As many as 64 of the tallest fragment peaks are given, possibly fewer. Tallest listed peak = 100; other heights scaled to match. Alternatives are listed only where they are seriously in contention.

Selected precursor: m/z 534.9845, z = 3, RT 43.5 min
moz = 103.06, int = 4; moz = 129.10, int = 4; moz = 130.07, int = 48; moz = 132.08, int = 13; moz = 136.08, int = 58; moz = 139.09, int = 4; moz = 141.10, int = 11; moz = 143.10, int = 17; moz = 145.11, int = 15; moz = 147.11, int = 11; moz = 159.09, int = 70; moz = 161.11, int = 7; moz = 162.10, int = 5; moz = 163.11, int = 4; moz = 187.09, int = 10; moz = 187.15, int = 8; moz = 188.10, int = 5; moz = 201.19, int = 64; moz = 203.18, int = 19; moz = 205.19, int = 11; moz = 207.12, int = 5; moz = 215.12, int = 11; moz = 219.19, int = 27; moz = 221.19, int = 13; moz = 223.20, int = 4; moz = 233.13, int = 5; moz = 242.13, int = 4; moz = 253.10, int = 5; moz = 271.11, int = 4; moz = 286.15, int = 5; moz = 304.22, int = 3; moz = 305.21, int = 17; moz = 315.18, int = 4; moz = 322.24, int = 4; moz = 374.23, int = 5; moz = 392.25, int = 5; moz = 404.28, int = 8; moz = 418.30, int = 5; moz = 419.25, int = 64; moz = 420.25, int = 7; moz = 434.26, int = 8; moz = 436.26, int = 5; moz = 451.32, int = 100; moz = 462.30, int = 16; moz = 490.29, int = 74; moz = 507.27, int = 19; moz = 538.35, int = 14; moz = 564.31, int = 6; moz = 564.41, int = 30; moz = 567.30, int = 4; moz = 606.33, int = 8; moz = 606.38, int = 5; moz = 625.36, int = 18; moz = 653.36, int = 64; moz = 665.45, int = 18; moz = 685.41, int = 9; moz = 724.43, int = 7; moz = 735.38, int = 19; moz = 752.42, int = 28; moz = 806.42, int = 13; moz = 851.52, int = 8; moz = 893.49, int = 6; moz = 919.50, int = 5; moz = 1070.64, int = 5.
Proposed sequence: [iTRAQ8plex]-NAYVWTLK[iTRAQ8plex] (secure, 99%)
Precursor error: -4.6 ppm
Bond coverage: 7 of 7
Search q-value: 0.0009
From protein: Actin-related protein 2/3 complex subunit 1B (ARPC1B, O15143)
Position in protein: 75-82
Assignments: 136.08: Imm-Y, 159.09: Imm-W, 286.15: int VW, 305.21: whole tag, 419.25: b1, 451.32: y1, 462.30: a2, 490.29: b2, 564.41: y2, 625.36: a3, 653.36: b3, 665.45: y3, 724.43: a4, 752.42: b4, 851.52: y4

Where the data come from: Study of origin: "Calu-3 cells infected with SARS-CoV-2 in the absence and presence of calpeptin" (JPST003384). Material from Homo sapiens was analysed. Experimental condition: strain: Calu-3; material: cells. Digestion enzyme: trypsin. Tandem mass spectra were obtained on TripleTOF 5600.